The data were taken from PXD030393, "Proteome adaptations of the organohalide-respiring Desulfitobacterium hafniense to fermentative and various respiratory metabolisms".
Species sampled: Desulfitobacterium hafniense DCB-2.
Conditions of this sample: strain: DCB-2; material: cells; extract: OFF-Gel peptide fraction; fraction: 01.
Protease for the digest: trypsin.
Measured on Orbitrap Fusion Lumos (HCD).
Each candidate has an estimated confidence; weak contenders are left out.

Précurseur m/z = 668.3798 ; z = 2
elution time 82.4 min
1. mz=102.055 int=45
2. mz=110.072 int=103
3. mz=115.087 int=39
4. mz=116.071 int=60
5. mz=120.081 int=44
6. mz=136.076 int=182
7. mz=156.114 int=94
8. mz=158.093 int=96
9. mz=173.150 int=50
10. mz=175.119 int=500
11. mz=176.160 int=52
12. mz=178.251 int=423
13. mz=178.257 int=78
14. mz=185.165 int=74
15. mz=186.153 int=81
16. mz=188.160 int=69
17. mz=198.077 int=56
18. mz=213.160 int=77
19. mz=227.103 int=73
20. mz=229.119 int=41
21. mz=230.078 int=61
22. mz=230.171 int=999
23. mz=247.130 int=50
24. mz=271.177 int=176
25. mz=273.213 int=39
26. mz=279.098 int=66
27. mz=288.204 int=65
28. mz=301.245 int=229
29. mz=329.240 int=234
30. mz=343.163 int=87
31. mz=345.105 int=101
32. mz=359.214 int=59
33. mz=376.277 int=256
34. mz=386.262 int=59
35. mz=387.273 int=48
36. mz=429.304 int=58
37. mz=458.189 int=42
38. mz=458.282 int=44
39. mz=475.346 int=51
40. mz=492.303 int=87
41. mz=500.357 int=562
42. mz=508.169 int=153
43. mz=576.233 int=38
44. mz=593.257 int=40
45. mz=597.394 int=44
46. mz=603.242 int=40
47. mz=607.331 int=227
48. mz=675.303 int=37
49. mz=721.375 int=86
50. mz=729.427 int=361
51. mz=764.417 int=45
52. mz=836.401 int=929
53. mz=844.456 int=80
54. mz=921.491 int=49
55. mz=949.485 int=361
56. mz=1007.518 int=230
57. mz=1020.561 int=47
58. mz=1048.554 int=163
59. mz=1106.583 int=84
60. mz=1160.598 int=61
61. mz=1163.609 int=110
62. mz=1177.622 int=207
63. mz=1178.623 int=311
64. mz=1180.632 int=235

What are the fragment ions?
230.17: tag ion, 836.40: b5, 500.36: y4, 175.12: y1, 729.43: y6, 949.49: b6, 329.24: b1, 1007.52: y8, 301.25: a1, 607.33: b3, 136.08: immonium Y, 271.18: y2-NH3, 1048.55: b7, 508.17: int. YDND, 345.11: int. DND, 158.09: y1-NH3, 492.30: b2, 343.16: int. NDL, 721.38: b4, 844.46: y7, 213.16: int. LV, 185.17: int. LV-CO, 279.10: int. YD, 288.20: y2, 230.08: int. DN, 921.49: a6, 387.27: y3, 1020.56: a7, 458.19: int. DNDL, 229.12: int. DL

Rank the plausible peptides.
[TMT6plex]-VYDNDLVIR, 0.99

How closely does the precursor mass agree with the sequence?
Compared with the calculated m/z (668.3771), the error amounts to +4.0 ppm.

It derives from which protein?
CRISPR-associated protein Cas5 (Dhaf_2183, B8FSK6), residues 201 to 209.